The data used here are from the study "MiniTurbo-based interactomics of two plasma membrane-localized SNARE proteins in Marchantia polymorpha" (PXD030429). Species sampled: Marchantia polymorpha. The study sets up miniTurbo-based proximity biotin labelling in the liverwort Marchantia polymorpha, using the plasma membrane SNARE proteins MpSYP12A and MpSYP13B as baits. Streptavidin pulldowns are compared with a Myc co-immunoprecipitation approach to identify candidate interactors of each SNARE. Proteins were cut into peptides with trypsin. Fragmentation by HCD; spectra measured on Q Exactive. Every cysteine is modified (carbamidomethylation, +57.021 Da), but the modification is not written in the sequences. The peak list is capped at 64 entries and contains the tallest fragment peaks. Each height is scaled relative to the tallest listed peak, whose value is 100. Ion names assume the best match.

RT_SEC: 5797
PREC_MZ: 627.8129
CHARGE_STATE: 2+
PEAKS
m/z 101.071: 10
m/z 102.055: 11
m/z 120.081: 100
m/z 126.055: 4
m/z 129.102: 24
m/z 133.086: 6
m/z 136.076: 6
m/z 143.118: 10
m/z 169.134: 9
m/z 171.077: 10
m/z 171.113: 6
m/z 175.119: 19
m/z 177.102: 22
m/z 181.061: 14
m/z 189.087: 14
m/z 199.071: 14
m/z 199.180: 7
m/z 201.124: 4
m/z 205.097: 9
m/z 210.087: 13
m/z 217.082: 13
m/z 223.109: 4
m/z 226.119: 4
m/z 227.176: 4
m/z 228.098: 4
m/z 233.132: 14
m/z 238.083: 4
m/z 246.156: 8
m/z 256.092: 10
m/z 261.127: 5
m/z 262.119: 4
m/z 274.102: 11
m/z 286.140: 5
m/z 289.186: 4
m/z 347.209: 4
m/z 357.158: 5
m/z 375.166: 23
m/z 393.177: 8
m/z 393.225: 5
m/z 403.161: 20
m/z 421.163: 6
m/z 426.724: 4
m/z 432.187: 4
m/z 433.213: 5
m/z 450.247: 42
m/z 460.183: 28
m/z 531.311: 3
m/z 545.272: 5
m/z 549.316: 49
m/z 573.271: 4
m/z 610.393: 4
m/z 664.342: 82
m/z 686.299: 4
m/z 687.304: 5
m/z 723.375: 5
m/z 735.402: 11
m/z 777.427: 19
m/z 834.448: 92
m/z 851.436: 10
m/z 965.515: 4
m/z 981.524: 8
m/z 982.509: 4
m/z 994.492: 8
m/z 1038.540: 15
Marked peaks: {"175.119": "y1", "246.156": "y2", "393.225": "y3", "450.247": "y4", "549.316": "y5", "664.342": "y6", "777.427": "y7", "834.448": "y8", "981.524": "y9", "1038.540": "y10", "217.082": "b2", "274.102": "b3", "199.071": "b2-H2O", "256.092": "b3-H2O", "403.161": "b4-H2O", "460.183": "b5-H2O", "573.271": "b6-H2O", "102.055": "a1", "189.087": "a2", "143.118": "int(GI-CO)", "171.113": "int(GI)", "177.102": "int(GF-CO)", "205.097": "int(GF)", "262.119": "int(GFG)", "286.140": "int(GID)", "120.081": "imm. F"}
Best hit: ESGFGIDVGFAR
P(correct): 90%
Modifications: none; Precursor mass error: +5.7 ppm; Explained intensity: 70%